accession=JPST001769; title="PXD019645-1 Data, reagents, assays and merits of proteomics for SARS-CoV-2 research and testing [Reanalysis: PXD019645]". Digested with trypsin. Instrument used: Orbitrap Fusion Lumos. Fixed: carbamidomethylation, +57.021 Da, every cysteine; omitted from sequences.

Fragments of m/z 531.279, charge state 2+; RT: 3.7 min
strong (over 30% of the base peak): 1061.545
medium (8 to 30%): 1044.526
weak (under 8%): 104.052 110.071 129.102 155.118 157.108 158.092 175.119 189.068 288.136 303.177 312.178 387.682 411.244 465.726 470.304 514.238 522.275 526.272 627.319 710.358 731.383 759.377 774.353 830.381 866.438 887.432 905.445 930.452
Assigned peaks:
175.119 y1 +R
303.177 y2 +Q
905.445 y7
470.304 b4
759.377 b6 +CE
887.432 b7 +Q
157.108 y1-18
158.092 y1-17
731.383 a6
522.275 prec-18^2+
1061.545 prec
Matches:
1) RSLLCEQR (good, 90%)
Chemical formula: C42H76N16O14S | Theoretical neutral mass: 1060.5448 Da | Matched intensity: 67% | Bond coverage: 4 of 7 | Precursor neutral mass: 1060.543 Da | Residues whose order the peaks leave open: S2-L4, C5-E6
Probable second peptide in the scan: MGVM[Oxidation]TDVHR (2+, m/z 531.25): b2 189.068, b3 288.136, y2 312.178, y3 411.244, y4 526.272, y5 627.319, y6 774.353